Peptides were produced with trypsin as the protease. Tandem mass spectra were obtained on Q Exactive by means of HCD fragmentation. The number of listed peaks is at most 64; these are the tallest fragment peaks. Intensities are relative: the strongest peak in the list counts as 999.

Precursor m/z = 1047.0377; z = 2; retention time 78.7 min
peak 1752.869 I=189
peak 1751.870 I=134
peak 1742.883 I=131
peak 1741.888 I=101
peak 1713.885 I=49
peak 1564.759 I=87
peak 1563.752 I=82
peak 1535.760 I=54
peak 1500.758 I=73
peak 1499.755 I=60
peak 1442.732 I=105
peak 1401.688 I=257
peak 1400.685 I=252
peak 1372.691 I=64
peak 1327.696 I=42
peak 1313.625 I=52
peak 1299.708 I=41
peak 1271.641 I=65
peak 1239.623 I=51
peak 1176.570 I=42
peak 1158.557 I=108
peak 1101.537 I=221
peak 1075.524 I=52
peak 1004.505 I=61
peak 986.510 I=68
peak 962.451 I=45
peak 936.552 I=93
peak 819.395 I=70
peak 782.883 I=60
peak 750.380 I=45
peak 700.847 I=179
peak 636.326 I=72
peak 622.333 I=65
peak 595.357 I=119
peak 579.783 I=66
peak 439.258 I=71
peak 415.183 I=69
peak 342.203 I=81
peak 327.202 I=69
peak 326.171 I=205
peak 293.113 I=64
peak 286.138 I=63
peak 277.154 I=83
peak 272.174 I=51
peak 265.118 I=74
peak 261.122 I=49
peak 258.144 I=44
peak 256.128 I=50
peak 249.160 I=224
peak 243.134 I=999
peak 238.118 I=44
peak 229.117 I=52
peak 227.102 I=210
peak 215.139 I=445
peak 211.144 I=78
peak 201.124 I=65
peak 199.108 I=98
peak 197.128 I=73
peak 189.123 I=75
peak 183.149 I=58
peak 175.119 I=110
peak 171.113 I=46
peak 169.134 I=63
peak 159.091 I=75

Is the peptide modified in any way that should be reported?
Yes, list deamidation on N12.

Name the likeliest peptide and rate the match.
IEVPEVLRPYMN(+0.98)GLEYIG
ID confidence: 0.98
Close rivals: none found

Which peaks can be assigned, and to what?
y2 at 189.123, y11 at 1313.625, y15 at 1751.870, b2 at 243.134, b3 at 342.203, b4 at 439.258, b8 at 936.552, b11 at 1327.696, b12 at 1442.732, b13 at 1499.755, b13^2 at 750.380, b15 at 1741.888, y2-H2O at 171.113, y14-NH3^2 at 819.395, a2 at 215.139, a11 at 1299.708, a15 at 1713.885, N(+0.98)GL internal at 286.138, EVP internal at 326.171, N(+0.98)GLE internal at 415.183, PEVLR internal at 595.357, b13 isotope at 1500.758, b15 isotope at 1742.883, y15 isotope at 1752.869